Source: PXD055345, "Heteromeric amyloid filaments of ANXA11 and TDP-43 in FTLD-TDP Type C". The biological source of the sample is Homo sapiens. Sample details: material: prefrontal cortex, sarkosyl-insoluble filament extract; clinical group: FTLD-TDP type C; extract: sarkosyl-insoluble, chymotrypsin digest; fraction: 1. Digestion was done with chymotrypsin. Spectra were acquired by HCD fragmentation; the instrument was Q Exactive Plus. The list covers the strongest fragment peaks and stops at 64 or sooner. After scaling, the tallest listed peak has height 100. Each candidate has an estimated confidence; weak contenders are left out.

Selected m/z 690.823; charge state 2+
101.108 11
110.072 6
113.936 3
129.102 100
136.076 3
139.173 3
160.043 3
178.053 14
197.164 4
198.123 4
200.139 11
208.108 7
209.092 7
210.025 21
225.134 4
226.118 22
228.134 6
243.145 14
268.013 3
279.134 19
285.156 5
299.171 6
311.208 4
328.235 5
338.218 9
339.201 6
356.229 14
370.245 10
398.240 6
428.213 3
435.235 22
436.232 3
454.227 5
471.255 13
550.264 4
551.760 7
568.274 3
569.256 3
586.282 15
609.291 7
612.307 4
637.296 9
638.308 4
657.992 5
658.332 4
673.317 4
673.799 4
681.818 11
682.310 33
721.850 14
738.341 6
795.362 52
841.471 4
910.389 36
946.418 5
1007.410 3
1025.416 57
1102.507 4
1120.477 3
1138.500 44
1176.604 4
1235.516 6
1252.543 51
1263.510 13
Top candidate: KNIDDGTSDRPY (0.99)
Bond coverage: 10 of 11 | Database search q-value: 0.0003 | From protein: Large ribosomal subunit protein eL27 (RPL27, P61353) | Species: Homo sapiens | Observed mass: 1379.631 Da | Peptide ends: one end was not made by the enzyme
Fragment assignments: a(1) at 101.108, imm. Y at 136.076, NI-CO internal at 200.139, b(2)-H2O at 225.134, b(2)-NH3 at 226.118, NI internal at 228.134, b(2) at 243.145, y(2) at 279.134, a(3) at 328.235, b(3)-H2O at 338.218, b(3)-NH3 at 339.201, b(3) at 356.229, y(3) at 435.235, b(4)-NH3 at 454.227, b(4) at 471.255, y(4) at 550.264, b(10)++ at 551.760, b(5)-H2O at 568.274, b(5)-NH3 at 569.256, b(5) at 586.282, y(5) at 637.296, p-H2O++ at 681.818, p-NH3++ at 682.310, y(6) at 738.341, y(7) at 795.362, y(8) at 910.389, b(9) at 946.418, y(9)-H2O at 1007.410, y(9) at 1025.416, b(10) at 1102.507, y(10) at 1138.500, y(11)-NH3 at 1235.516, y(11) at 1252.543